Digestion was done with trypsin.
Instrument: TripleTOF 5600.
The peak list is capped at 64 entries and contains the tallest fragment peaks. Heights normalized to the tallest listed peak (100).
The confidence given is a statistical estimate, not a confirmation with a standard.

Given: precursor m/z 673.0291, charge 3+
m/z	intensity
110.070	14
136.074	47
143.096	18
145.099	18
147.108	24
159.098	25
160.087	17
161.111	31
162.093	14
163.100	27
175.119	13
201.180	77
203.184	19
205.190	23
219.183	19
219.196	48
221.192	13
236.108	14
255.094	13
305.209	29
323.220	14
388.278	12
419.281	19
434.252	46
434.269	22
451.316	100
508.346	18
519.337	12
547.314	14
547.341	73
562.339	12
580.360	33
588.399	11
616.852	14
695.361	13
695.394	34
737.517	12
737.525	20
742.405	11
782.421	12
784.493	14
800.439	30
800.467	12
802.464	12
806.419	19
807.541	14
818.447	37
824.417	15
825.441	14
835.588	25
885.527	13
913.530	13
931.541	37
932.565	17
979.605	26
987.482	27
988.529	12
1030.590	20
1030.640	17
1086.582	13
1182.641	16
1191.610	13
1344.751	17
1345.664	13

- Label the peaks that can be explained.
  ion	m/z
immonium Y	136.074
cleaved tag	305.209
b1	434.252
y1	451.316
a2	519.337
b2	547.341
y2-H2O	562.339
y2	580.360
y3	695.394
b5-H2O	800.439
y4-H2O	806.419
b5	818.447
y4	824.417
b6-H2O	913.530
b6	931.541
y5	987.482
b7	1030.590
y6	1086.582
y7-NH3	1182.641

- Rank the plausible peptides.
  [iTRAQ8plex]-EIPSSIVYEDEK[iTRAQ8plex] (99%)

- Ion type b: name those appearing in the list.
  b1, b2, b5, b6 and b7.

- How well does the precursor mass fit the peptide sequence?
  Calculated m/z: 673.0365; error: -11.0 ppm.

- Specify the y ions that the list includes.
  y1, y2, y3, y4, y5 and y6.